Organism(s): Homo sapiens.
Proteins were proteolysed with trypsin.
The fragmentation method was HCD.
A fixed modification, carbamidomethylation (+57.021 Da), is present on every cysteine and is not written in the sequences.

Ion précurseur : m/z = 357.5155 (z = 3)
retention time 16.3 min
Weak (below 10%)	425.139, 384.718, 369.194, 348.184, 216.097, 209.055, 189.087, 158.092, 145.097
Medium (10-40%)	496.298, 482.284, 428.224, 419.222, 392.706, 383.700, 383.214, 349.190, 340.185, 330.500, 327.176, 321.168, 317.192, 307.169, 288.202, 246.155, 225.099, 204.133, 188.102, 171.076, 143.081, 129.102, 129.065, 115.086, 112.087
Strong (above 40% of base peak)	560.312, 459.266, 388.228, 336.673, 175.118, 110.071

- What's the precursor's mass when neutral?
  It comes to 1069.525 Da, via (m/z − 1.00728) × 3.

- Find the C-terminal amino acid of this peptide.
  Arginine [R].

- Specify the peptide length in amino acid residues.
  The peptide has 11 residues.

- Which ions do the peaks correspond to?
  110.071 [imm(H)] | 112.087 [imm(R-NH3)] | 115.086 [int(AA-CO)] | 143.081 [int(AA)] | 158.092 [y1-NH3] | 175.118 [y1] | 188.102 [a2] | 216.097 [b2] | 225.099 [int(SH)] | 246.155 [y2] | 317.192 [y3] | 340.185 [y7-H2O^2+] | 349.190 [y7^2+] | 383.700 [y8-H2O^2+] | 388.228 [y4] | 392.706 [y8^2+] | 419.222 [y9-H2O^2+] | 428.224 [y9^2+] | 459.266 [y5] | 560.312 [y6]

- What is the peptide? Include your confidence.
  {"NTASHTAAAAR": "very strong, 99%"}

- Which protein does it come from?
  Solute carrier family 12 member 7 (SLC12A7, Q9Y666), residues 957 to 967.

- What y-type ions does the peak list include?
  y1, y2, y3, y4, y5, y6, y7, y8 and y9.

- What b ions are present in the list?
  b2.